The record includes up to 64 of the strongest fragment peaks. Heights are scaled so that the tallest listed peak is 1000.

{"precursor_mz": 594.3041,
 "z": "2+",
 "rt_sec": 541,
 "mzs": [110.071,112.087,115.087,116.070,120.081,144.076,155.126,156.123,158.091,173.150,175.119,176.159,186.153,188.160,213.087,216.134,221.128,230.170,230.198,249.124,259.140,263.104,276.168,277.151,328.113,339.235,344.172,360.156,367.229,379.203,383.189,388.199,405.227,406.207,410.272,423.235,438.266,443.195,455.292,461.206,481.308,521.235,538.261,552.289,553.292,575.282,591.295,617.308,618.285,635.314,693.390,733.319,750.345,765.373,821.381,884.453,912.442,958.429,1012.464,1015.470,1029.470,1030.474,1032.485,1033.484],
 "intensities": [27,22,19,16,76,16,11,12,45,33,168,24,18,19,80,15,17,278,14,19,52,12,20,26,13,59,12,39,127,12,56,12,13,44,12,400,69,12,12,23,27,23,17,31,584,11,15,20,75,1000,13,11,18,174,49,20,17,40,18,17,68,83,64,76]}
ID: [TMT6plex]-HADPDFTR
Estimated confidence: 99%
Mods: a TMT 6/10/11-plex tag on the N-terminus | Monoisotopic mass: 1186.5934 Da | Cleavages seen: 7 of 7 | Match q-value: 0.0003 | Source protein: Inter-alpha-trypsin inhibitor heavy chain H2 (ITIH2, P19823) | Protein positions: 574-581 | Residues the ladder does not order: none
Peak annotations: y5 = 635.314, b3 = 553.292, y3 = 423.235, tag ion = 230.170, b5 = 765.373, y1 = 175.119, b1 = 367.229, internal-DP = 213.087, F immonium = 120.081, y5-NH3 = 618.285, b2 = 438.266, a1 = 339.235, b5++ = 383.189, y2-NH3 = 259.140, y7 = 821.381, y1-NH3 = 158.091, y3-NH3 = 406.207, internal-PDF = 360.156, H immonium = 110.071, internal-PDFT = 461.206, y4-NH3 = 521.235, R-NH3 immonium = 112.087, y2 = 276.168, y5-H2O = 617.308, internal-FT = 249.124, y6 = 750.345, b6 = 912.442, internal-FT-CO = 221.128, y4 = 538.261, internal-DPD = 328.113, y3-H2O = 405.227, a2 = 410.272, internal-DF = 263.104, y6-NH3 = 733.319

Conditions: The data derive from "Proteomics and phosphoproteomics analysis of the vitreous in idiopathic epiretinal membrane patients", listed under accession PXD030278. Sample: Homo sapiens. Experimental condition: material: vitreous humor. Protease for the digest: trypsin. MS/MS on Orbitrap Exploris 480, fragmentation by HCD.